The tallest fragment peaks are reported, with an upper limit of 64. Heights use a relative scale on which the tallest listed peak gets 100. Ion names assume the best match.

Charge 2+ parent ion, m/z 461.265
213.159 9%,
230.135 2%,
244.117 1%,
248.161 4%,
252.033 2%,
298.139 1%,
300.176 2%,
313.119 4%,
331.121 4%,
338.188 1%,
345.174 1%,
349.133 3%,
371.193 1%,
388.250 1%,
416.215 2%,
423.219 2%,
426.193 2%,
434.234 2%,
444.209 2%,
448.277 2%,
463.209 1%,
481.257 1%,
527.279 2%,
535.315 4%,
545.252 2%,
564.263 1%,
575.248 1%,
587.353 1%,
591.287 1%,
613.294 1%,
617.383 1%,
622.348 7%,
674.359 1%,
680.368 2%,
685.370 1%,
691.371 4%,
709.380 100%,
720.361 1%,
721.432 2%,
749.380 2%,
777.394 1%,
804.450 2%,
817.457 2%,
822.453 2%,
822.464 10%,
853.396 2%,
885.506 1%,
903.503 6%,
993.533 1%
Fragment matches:
709.380,y7
213.159,b2
622.348,y6
248.161,y2
691.371,y7-H2O
535.315,y5
349.133,internal-SSSS
448.277,y4
822.453,y8
804.450,y8-H2O
674.359,b7
Best candidate: VISSSSITK
ID confidence: near certain
Modified residues: none
Calculated mass: 920.5179 Da
Matched intensity: 65%
Bond coverage: 6 of 8
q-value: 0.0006
Residues the ladder does not order: S6-I7, T8-K9

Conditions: The sample is from Xenopus laevis. Sample details: material: chromatin immunoprecipitate from sperm nuclei replicated in egg extract; extract: formaldehyde cross-linked chromatin immunoprecipitation, in-gel tryptic digest. Digested with trypsin. Run on TripleTOF 4600.